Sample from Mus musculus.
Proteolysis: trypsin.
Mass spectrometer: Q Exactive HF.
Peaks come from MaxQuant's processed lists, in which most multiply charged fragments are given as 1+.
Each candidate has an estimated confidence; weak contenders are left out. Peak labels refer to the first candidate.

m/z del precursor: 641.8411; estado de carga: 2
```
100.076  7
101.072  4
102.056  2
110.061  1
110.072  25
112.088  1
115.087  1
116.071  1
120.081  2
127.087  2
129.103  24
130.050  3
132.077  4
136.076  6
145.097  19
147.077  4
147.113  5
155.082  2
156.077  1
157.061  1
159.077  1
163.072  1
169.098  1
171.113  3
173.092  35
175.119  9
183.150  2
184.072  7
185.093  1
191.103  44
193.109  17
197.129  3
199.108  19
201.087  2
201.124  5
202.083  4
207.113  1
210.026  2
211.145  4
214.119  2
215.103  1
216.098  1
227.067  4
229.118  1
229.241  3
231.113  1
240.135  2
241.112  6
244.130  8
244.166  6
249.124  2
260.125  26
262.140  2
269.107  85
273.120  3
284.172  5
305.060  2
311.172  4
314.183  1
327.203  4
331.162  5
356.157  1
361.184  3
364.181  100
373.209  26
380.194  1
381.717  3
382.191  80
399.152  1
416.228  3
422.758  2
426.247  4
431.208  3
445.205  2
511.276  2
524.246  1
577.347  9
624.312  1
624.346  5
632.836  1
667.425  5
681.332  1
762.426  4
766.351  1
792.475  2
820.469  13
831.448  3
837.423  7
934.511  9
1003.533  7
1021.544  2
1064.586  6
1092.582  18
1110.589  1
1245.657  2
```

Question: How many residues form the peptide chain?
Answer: Peptide length = 13 residues.

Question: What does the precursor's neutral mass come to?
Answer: Take the m/z, subtract 1.00728, multiply what remains by 2, and you get 1281.668 Da.

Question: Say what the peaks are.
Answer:
112.088 → Imm-R-NH3
145.097 → a2
155.082 → b2-H2O
173.092 → b2
191.103 → y2
244.130 → y3-H2O
260.125 → SAT internal
262.140 → y3
273.120 → NSA internal
311.172 → PVN internal
331.162 → y4-H2O
426.247 → b4
445.205 → y5-H2O
511.276 → b10++
624.346 → b6
632.836 → precursor-H2O++
792.475 → a8
820.469 → b8
934.511 → b9
1003.533 → b10-H2O
1021.544 → b10
1064.586 → a11
1092.582 → b11
1110.589 → y11

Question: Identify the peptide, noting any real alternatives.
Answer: {"ATPRPTPVNSATA": "high, 99%"}

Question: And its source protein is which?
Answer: Treacle protein (Tcof1, O08784), residues 103 to 115.

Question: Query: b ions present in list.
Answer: b2, b4, b6, b8, b9, b10 and b11.

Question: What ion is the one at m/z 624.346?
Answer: The signal at m/z 624.346 corresponds to b6, namely the first 6 residues (ATPRPT), charge 1+.